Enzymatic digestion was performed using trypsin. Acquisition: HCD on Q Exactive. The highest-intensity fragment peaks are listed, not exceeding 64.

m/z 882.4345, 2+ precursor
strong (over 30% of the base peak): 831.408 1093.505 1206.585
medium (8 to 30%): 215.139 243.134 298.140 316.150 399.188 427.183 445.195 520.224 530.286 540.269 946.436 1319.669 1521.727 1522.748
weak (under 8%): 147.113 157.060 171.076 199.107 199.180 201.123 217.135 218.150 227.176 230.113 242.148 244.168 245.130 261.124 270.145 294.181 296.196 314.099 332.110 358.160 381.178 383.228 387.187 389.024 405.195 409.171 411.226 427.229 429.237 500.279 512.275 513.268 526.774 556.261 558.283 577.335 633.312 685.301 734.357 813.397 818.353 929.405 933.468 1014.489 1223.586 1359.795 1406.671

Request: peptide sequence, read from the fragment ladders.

Precursor neutral mass is 1762.854 Da (m/z 882.4345, charge state 2+).

y ions: C-terminus first, starting mass water plus a proton (19.018):
y1 147.113: +128.095 = K
y3 405.195: +258.082 = perhaps E + E
y4 520.224: +115.029 = D
y5 633.312: +113.088 = L/I
y6 734.357: +101.045 = T
y7 831.408: +97.051 = P
y8 946.436: +115.028 = D
y9 1093.505: +147.069 = F
y10 1206.585: +113.080 = L/I
y11 1319.669: +113.084 = L/I
y13 1521.727: +202.058 = a gap that may be A + M, or C + V, or D + S (this step gives no order)
From the final y ion to the full peptide (MH+): 242.13 = a gap that may be E + L/I, or K + N (this step gives no order)

b series read N-terminus first; origin at a proton (1.007):
b2 243.134: +242.127 = a gap that may be E + L/I, or K + N (this step gives no order)
b3 358.160: +115.026 = perhaps D
b4 445.195: +87.035 = S
b5 558.283: +113.088 = L/I

That gives [242.127 Da][115.026 Da]SLLFDPTLD[258.082 Da]K; these steps do not settle the rest. Leu and Ile weigh the same, so both are written L.

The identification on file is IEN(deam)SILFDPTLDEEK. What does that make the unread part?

IE accounts for the 242.127 gap (calc. 242.127).
N(deam) accounts for the 115.026 gap (calc. 115.027).
EE accounts for the 258.082 gap (calc. 258.085).
Peptide mass: 1762.851 Da (calculated).

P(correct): 0.99
Interpreted peaks: 147.11: y1, 199.11: int(PT), 199.18: int(IL-CO), 201.12: int(SI), 215.14: a2, 227.18: int(IL), 243.13: b2, 298.14: int(N(deam)SI-H2O), 314.10: int(EN(deam)S-H2O), 316.15: int(N(deam)SI), 332.11: int(EN(deam)S), 358.16: b3, 387.19: y3-H2O, 405.20: y3, 427.18: b4-H2O, 429.24: int(N(deam)SIL), 445.20: b4, 520.22: y4, 540.27: b5-H2O, 556.26: int(PTLDE), 558.28: b5, 633.31: y5, 685.30: int(PTLDEE), 734.36: y6, 813.40: y7-H2O, 831.41: y7, 929.41: y8-NH3, 946.44: y8, 1093.51: y9, 1206.59: y10, 1319.67: y11, 1521.73: y13